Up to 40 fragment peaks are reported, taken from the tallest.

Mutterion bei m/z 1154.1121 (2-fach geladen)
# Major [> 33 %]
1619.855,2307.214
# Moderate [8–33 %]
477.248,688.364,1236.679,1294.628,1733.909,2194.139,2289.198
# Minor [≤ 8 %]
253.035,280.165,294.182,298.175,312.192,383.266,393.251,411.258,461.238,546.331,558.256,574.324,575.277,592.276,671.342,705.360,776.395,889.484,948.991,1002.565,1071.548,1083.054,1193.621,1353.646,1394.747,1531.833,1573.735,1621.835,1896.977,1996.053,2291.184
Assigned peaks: y(4) at 477.248, y(5) at 592.276, y(6) at 705.360, y(7) at 776.395, y(8) at 889.484, y(9) at 1002.565, y(11) at 1236.679, y(13) at 1394.747, y(15) at 1619.855, y(16) at 1733.909, y(17) at 1896.977, y(17)++ at 948.991, y(18) at 1996.053, y(20) at 2194.139, b(3) at 312.192, b(4) at 411.258, b(5) at 574.324, b(6) at 688.364, b(10) at 1071.548, b(14) at 1531.833, b(3)-H2O at 294.182, b(4)-H2O at 393.251, b(6)-NH3 at 671.342, a(4) at 383.266, a(5) at 546.331, precursor at 2307.214, int PTV-H2O at 280.165, int PTV at 298.175, int PTVY at 461.238
Suggested sequence: IPTVYNPQGTPHIIALDC[Carbamidomethyl]GIK
Assignment confidence: confident
Runners-up: n/a
Modified residues: carbamidomethylation on C18; Elemental formula: C104H167N27O30S; Theoretical neutral mass: 2306.2093 Da; Bond coverage: 13 of 20; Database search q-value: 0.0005; Protein match: Multifunctional protein CAD (NEMVEDRAFT_v1g189113, A7SF31); Protein's organism: Nematostella vectensis; Measured neutral mass: 2306.210 Da

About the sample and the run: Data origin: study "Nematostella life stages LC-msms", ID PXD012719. The sample comes from Nematostella vectensis. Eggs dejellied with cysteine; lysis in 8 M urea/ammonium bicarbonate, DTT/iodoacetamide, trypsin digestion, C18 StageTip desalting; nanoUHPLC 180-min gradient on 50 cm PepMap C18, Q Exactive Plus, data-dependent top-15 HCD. Enzyme: trypsin. Fragments with a clear isotope pattern were recalculated as singly charged ions.